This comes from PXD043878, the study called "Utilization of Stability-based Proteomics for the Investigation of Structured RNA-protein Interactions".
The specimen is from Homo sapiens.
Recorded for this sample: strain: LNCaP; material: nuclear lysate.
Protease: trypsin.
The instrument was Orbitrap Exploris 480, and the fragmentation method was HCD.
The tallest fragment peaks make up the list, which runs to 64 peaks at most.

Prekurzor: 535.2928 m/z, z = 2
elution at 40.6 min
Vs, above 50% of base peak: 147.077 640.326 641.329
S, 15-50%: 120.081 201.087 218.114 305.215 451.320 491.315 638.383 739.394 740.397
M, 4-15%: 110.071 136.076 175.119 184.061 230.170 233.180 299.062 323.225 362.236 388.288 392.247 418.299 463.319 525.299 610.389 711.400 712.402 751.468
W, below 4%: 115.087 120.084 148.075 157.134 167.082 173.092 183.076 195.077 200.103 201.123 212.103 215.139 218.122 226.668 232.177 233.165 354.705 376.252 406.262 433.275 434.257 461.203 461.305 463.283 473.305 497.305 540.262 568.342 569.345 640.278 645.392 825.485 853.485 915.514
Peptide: [TMTpro]-GYDVIAQ
Estimated confidence: 95%
Other candidates: nothing close
Modified residues: a TMTpro tag on the N-terminus
Mass error: -6.1 ppm
Share of listed intensity explained: 43%
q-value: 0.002
Peptide ends: one end was not made by the enzyme
Order not fixed by the main ion series: none
Annotated peaks:
147.077 y1+ +Q
218.114 y2+ +A
362.236 b1+ +[TMTpro]-G
525.299 b2+ +Y
640.326 b3+ +D
739.394 b4+ +V
200.103 y2-H2O+
201.087 y2-NH3+
497.305 a2+
711.400 a4+
136.076 Imm-Y
305.215 whole tag